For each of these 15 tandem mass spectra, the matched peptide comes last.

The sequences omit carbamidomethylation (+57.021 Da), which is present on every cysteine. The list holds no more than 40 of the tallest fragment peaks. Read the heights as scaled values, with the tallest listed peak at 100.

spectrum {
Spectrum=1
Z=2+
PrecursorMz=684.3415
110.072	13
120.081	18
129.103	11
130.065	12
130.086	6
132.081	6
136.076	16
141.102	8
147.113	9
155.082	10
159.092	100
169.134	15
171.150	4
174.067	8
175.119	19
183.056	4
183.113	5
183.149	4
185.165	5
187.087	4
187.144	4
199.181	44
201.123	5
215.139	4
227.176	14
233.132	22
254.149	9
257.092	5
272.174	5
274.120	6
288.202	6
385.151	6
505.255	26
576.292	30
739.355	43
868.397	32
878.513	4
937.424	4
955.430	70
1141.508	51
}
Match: LLWSEYAGCLR
Est. probability: 0.99
Runners-up: none close
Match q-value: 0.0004
Identified fragments: 136.076 imm(Y), 159.092 imm(W), 175.119 y1+, 199.181 a2+, 227.176 b2+, 274.120 int(WS), 288.202 y2+, 505.255 y4+, 576.292 y5+, 739.355 y6+, 868.397 y7+, 937.424 y8-H2O+, 955.430 y8+, 1141.508 y9+

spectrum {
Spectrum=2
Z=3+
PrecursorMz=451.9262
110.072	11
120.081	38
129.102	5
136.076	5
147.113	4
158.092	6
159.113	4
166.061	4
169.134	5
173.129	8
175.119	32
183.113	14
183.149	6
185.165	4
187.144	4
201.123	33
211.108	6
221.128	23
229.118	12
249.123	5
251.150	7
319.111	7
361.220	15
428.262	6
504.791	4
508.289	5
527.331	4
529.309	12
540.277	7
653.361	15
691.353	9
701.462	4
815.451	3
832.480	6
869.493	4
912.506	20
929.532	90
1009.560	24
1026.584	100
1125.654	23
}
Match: EVVPPFRPAVSR
Est. probability: 0.99
Runners-up: none close
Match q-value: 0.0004
Source protein: Ribosomal protein S6 kinase (LOC118276245, A0A2H1VUA5)
Identified fragments: 120.081 imm(F), 158.092 y1-NH3+, 175.119 y1+, 201.123 a2+, 211.108 b2-H2O+, 229.118 b2+, 361.220 y3+, 504.791 y9-H2O++, 529.309 y5+, 815.451 y7-NH3+, 832.480 y7+, 912.506 y8-NH3+, 929.532 y8+, 1009.560 y9-NH3+, 1026.584 y9+, 1125.654 y10+

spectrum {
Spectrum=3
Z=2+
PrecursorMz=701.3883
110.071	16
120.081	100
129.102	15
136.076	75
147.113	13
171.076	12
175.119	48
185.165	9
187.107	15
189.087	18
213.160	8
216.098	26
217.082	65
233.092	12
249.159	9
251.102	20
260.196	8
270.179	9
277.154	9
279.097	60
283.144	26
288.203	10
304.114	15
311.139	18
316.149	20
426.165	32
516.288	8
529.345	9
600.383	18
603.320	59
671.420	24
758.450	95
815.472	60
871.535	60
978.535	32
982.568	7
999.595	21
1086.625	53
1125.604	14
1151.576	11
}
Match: TDVSQLSAAQLLR
Est. probability: 0.99
Runners-up: none close
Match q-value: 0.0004
Identified fragments: 175.119 y1+, 189.087 a2+, 217.082 b2+, 288.203 y2+, 316.149 b3+, 529.345 y4+, 600.383 y5+, 671.420 y6+, 758.450 y7+, 871.535 y8+, 982.568 y9-NH3+, 999.595 y9+, 1086.625 y10+

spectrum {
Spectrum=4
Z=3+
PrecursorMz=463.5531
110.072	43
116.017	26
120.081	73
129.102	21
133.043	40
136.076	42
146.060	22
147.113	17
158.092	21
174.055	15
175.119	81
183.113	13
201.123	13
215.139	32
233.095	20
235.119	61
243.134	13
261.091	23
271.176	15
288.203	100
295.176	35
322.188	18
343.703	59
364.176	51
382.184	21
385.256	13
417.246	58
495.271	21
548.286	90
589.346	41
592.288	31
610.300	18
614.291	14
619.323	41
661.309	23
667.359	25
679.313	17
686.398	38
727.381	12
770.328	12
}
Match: HPFLDCAMELR
Est. probability: 0.99
Runners-up: none close
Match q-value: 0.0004
Identified fragments: 110.072 imm(H), 120.081 imm(F), 133.043 imm(C(cam)), 158.092 y1-NH3+, 175.119 y1+, 215.139 int(EL-CO), 233.095 int(ME-CO), 235.119 b2+, 243.134 int(EL), 261.091 int(ME), 271.176 y2-NH3+, 288.203 y2+, 364.176 b3-H2O+, 382.184 b3+, 417.246 y3+, 495.271 b4+, 548.286 y4+, 592.288 b5-H2O+, 610.300 b5+, 619.323 y5+, 770.328 b6+

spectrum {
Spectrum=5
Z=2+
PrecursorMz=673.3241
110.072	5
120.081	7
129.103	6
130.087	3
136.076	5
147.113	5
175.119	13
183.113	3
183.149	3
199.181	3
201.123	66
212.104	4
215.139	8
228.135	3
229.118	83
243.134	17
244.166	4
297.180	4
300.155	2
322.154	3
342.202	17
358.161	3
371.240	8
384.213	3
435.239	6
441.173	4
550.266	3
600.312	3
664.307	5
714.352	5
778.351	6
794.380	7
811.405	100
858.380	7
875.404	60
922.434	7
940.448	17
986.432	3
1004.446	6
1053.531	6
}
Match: DLLEPNNDIM[+15.9949]R
Est. probability: 0.99
Runners-up: none close
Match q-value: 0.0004
Identified fragments: 175.119 y1+, 201.123 a2+, 212.104 int(PN), 215.139 int(LE-CO), 229.118 b2+, 243.134 int(LE), 322.154 y2+, 342.202 b3+, 371.240 y3-CH4SO+, 435.239 y3+, 441.173 int(PNND), 550.266 y4+, 600.312 y5-CH4SO+, 664.307 y5+, 714.352 y6-CH4SO+, 778.351 y6+, 811.405 y7-CH4SO+, 858.380 y7-NH3+, 875.404 y7+, 940.448 y8-CH4SO+, 986.432 y8-H2O+, 1004.446 y8+, 1053.531 y9-CH4SO+

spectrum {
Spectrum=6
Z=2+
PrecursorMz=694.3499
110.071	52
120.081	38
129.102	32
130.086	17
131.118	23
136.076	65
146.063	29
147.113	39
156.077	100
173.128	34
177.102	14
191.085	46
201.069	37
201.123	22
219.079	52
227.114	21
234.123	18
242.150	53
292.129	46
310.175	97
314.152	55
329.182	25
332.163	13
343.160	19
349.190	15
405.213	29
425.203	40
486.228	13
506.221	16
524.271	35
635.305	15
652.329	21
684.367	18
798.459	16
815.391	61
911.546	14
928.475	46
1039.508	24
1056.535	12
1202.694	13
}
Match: MSLQLYQVDYK
Est. probability: 0.99
Runners-up: none close
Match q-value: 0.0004
Identified fragments: 129.102 y1-H2O+, 130.086 y1-NH3+, 136.076 imm(Y), 147.113 y1+, 173.128 int(SL-CO), 191.085 a2+, 201.069 b2-H2O+, 201.123 int(SL), 219.079 b2+, 242.150 int(LQ), 292.129 int(YQ), 310.175 y2+, 314.152 b3-H2O+, 329.182 int(SLQ), 332.163 b3+, 343.160 int(QVD), 405.213 int(QLY), 425.203 y3+, 506.221 int(YQVD), 524.271 y4+, 635.305 y5-NH3+, 652.329 y5+, 815.391 y6+, 928.475 y7+, 1039.508 y8-NH3+, 1056.535 y8+

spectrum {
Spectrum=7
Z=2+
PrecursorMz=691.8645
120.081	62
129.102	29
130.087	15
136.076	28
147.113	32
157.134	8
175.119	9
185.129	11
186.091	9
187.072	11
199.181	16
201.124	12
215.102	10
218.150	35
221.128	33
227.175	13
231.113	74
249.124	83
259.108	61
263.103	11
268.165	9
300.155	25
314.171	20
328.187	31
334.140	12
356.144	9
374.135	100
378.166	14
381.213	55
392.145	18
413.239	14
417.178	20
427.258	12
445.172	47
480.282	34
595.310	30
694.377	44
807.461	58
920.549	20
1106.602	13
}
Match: EFDALLVDVYAK
Est. probability: 0.99
Runners-up: none close
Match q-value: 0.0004
Source protein: Guanine deaminase (LOC126911699, A0A9R0E028)
Identified fragments: 120.081 imm(F), 129.102 y1-H2O+, 130.087 y1-NH3+, 136.076 imm(Y), 147.113 y1+, 157.134 int(AL-CO), 185.129 int(AL), 187.072 int(DA), 199.181 int(LL-CO), 201.124 y2-NH3+, 215.102 int(VD), 218.150 y2+, 227.175 int(LL), 249.124 a2+, 259.108 b2-H2O+, 263.103 int(FD), 300.155 int(DAL), 314.171 int(VDV), 328.187 int(LVD), 334.140 int(FDA), 374.135 b3-H2O+, 378.166 int(DVY), 381.213 y3+, 392.145 b3+, 413.239 int(DALL), 427.258 int(LVDV), 445.172 b4-H2O+, 480.282 y4+, 595.310 y5+, 694.377 y6+, 807.461 y7+, 920.549 y8+, 1106.602 y10+

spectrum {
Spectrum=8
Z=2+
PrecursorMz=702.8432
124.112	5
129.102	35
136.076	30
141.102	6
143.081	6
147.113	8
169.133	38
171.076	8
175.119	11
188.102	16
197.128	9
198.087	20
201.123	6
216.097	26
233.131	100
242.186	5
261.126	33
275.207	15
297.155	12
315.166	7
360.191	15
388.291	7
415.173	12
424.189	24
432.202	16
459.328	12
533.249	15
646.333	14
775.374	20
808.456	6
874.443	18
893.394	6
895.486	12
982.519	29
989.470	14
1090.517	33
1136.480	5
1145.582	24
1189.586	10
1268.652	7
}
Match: NTVTDVEITPCR
Est. probability: 0.99
Runners-up: none close
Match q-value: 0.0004
Source protein: Mitochondrial-processing peptidase subunit beta (LOC118271558, A0A2H1VE55)
Identified fragments: 175.119 y1+, 188.102 a2+, 198.087 b2-H2O+, 216.097 b2+, 297.155 b3-H2O+, 315.166 b3+, 415.173 y3-NH3+, 432.202 y3+, 533.249 y4+, 646.333 y5+, 775.374 y6+, 874.443 y7+, 989.470 y8+, 1090.517 y9+, 1189.586 y10+

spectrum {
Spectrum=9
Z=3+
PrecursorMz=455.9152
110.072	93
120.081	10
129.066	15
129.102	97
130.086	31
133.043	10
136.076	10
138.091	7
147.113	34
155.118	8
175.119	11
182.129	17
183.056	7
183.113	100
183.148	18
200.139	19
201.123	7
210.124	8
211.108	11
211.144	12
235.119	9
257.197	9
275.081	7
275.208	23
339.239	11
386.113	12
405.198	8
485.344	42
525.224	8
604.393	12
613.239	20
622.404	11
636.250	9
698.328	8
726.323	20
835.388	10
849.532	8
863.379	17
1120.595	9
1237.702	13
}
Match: QVECNLHPIKK
Est. probability: 0.99
Runners-up: none close
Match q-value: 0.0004
Identified fragments: 110.072 imm(H), 129.102 y1-H2O+, 130.086 y1-NH3+, 133.043 imm(C(cam)), 147.113 y1+, 183.148 int(PI-CO), 200.139 a2+, 210.124 b2-H2O+, 211.108 b2-NH3+, 211.144 int(PI), 235.119 int(HP), 257.197 y2-H2O+, 275.081 int(CN), 275.208 y2+, 339.239 int(PIK), 485.344 y4+, 525.224 int(CNLH), 613.239 b5-H2O+, 622.404 y5+, 726.323 b6-H2O+, 849.532 y7+, 863.379 b7-H2O+, 1120.595 y9-H2O+

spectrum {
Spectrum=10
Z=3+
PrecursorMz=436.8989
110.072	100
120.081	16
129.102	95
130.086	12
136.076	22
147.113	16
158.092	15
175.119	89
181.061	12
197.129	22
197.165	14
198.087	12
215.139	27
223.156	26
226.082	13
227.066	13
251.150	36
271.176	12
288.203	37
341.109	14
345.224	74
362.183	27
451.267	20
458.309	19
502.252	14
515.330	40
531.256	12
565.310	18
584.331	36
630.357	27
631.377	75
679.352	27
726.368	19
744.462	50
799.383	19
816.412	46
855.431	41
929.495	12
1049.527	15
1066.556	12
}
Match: ELHLHNNYLR
Est. probability: 0.99
Runners-up: none close
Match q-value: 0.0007
Identified fragments: 110.072 imm(H), 136.076 imm(Y), 158.092 y1-NH3+, 175.119 y1+, 215.139 a2+, 223.156 int(LH-CO), 251.150 int(LH), 271.176 y2-NH3+, 288.203 y2+, 362.183 b3-H2O+, 451.267 y3+, 502.252 int(HLHN), 565.310 y4+, 679.352 y5+, 726.368 b6-H2O+, 799.383 y6-NH3+, 816.412 y6+, 929.495 y7+, 1049.527 y8-NH3+, 1066.556 y8+

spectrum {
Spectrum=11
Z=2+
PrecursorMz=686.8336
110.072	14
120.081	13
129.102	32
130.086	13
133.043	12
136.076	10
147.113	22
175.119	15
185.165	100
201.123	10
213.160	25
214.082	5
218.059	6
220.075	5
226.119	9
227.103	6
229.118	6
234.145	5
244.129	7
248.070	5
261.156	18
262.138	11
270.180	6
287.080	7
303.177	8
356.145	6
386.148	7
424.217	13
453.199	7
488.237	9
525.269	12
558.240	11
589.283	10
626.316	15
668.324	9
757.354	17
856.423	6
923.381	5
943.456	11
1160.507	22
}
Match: LVGCSVMTTYNK
Est. probability: 0.99
Runners-up: none close
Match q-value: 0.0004
Identified fragments: 129.102 y1-H2O+, 130.086 y1-NH3+, 133.043 imm(C(cam)), 136.076 imm(Y), 147.113 y1+, 185.165 a2+, 213.160 b2+, 218.059 int(GC), 220.075 int(CS-CO), 244.129 y2-NH3+, 248.070 int(CS), 261.156 y2+, 270.180 b3+, 424.217 y3+, 525.269 y4+, 626.316 y5+, 757.354 y6+, 856.423 y7+, 943.456 y8+, 1160.507 y10+

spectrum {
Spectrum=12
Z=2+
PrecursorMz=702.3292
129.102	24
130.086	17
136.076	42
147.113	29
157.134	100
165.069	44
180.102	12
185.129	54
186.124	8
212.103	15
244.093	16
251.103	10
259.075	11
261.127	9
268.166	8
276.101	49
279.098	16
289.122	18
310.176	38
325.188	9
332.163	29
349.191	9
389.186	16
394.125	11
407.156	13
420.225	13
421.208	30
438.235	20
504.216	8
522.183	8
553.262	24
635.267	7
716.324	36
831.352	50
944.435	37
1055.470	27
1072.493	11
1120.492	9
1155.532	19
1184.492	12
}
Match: AIM[+15.9949]QLDYDQYK
Est. probability: 0.99
Runners-up: none close
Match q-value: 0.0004
Identified fragments: 129.102 y1-H2O+, 130.086 y1-NH3+, 136.076 imm(Y), 147.113 y1+, 157.134 a2+, 185.129 b2+, 244.093 int(DQ), 251.103 int(DY-CO), 261.127 int(IM[+15.9949]), 268.166 b3-CH4SO+, 276.101 int(M[+15.9949]Q), 279.098 int(DY), 310.176 y2+, 332.163 b3+, 389.186 int(IM[+15.9949]Q), 394.125 int(DYD), 407.156 int(YDQ), 420.225 y3-H2O+, 421.208 y3-NH3+, 438.235 y3+, 504.216 int(M[+15.9949]QLD), 522.183 int(DYDQ), 553.262 y4+, 716.324 y5+, 831.352 y6+, 944.435 y7+, 1055.470 y8-NH3+, 1072.493 y8+, 1155.532 y9-CH4SO+

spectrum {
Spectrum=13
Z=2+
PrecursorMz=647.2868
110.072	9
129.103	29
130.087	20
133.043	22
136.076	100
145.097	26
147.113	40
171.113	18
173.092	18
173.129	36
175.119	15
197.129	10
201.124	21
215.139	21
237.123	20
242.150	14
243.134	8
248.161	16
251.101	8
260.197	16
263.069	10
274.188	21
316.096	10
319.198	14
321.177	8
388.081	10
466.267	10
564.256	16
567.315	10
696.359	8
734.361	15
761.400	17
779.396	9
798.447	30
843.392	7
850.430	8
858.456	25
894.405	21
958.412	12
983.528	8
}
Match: ATYDM[+15.9949]ETFATK
Est. probability: 0.99
Runners-up: none close
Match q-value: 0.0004
Source protein: Tumor protein p63-regulated gene 1-like protein isoform X1 (LOC118266900, A0A9R0D142)
Identified fragments: 129.103 y1-H2O+, 130.087 y1-NH3+, 136.076 imm(Y), 145.097 a2+, 147.113 y1+, 173.092 b2+, 248.161 y2+, 319.198 y3+, 466.267 y4+, 567.315 y5+, 696.359 y6+, 779.396 y7-CH4SO+, 843.392 y7+, 958.412 y8+

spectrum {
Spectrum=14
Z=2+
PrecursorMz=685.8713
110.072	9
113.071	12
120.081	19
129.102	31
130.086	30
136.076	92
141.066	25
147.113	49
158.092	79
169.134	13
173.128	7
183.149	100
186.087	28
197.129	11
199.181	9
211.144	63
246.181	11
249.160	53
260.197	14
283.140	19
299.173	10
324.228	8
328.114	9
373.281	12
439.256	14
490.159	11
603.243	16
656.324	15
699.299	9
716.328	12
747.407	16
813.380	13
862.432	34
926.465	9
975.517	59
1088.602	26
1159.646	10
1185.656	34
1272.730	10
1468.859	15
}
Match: NAPLLDNMELIK
Est. probability: 0.99
Runners-up: none close
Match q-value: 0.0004
Identified fragments: 129.102 y1-H2O+, 130.086 y1-NH3+, 147.113 y1+, 158.092 a2+, 186.087 b2+, 260.197 y2+, 283.140 b3+, 324.228 int(PLL), 373.281 y3+, 439.256 int(PLLD), 490.159 int(DNME), 747.407 y6+, 862.432 y7+, 975.517 y8+, 1088.602 y9+, 1185.656 y10+

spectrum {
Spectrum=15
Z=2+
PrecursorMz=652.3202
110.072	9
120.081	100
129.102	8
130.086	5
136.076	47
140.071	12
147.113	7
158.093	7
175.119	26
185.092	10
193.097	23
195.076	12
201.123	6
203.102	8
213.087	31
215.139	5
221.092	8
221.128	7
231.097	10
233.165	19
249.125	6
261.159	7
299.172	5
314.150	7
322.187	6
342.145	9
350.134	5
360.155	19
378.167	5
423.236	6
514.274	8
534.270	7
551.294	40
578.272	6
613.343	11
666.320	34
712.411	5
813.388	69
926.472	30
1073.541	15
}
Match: ETFLFDQTFR
Est. probability: 0.99
Runners-up: none close
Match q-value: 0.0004
Identified fragments: 120.081 imm(F), 158.093 y1-NH3+, 175.119 y1+, 203.102 a2+, 213.087 b2-H2O+, 221.128 int(TF-CO), 231.097 b2+, 233.165 int(FL-CO), 249.125 int(TF), 261.159 int(FL), 322.187 y2+, 360.155 b3-H2O+, 378.167 b3+, 423.236 y3+, 534.270 y4-NH3+, 551.294 y4+, 666.320 y5+, 813.388 y6+, 926.472 y7+, 1073.541 y8+

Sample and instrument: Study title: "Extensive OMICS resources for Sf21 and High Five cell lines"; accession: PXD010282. The study's record names Spodoptera frugiperda and Trichoplusia ni. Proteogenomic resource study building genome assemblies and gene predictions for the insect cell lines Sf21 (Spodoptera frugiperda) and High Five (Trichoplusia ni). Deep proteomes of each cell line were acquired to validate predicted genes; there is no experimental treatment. Digestion: trypsin. Multiply charged fragments may be listed at their singly charged m/z, since the data were charge-deconvoluted.